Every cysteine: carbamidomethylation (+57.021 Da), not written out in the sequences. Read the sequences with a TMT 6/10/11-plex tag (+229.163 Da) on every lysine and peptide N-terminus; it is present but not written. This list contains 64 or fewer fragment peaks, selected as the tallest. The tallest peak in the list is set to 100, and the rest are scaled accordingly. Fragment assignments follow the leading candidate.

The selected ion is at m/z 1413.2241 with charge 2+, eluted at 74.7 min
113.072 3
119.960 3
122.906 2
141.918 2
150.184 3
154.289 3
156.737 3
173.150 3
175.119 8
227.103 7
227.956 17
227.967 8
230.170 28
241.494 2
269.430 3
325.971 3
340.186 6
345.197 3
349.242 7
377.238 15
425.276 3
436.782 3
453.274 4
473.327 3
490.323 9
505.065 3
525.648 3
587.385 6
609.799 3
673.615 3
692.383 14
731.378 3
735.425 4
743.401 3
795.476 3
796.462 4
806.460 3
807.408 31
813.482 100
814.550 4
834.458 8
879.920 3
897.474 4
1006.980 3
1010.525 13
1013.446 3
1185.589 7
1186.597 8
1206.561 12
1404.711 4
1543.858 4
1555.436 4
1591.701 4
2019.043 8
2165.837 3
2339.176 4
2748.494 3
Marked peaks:
ion	m/z
y1 +R	175.119
y5	587.385
y7 +PE	813.482
y10 +PCD	1185.589
y15	2019.043
b1 +F	377.238
b2 +L	490.323
b4 +SD	692.383
b5 +D	807.408
b13 2+	1006.980
y7-H2O	795.476
y7-NH3	796.462
a1	349.242
p-NH3 2+	1404.711
PE internal	227.103
PEI internal	340.186
PEII internal	453.274
PESYK internal	834.458
whole tag	230.170
y10 13C	1186.597
Putative peptide: FLSDDPESYKPCDPEIIVSR
Certainty: 0.90
Close rivals: n/a
Mods: only the fixed ones
Chemical formula: C120[13C]8H199N27[15N]2O40S
Precursor error: -0.8 ppm
Share of listed intensity explained: 65%
Bonds covered: 8 of 19
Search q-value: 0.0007
Protein match: Spectrin beta chain (beta-Spec, Q00963)
Protein's organism: Drosophila melanogaster

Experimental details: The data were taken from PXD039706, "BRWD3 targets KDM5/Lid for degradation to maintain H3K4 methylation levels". Sample from Drosophila melanogaster. Experimental condition: material: embryos; time: 18-24 h after egg laying; extract: anti-HA immunoprecipitation; mixed conditions: BRWD3-HA IP and Oregon-R control IP, 3 replicates each. For digestion, trypsin was used. Which instrument and fragmentation? Orbitrap Fusion and HCD.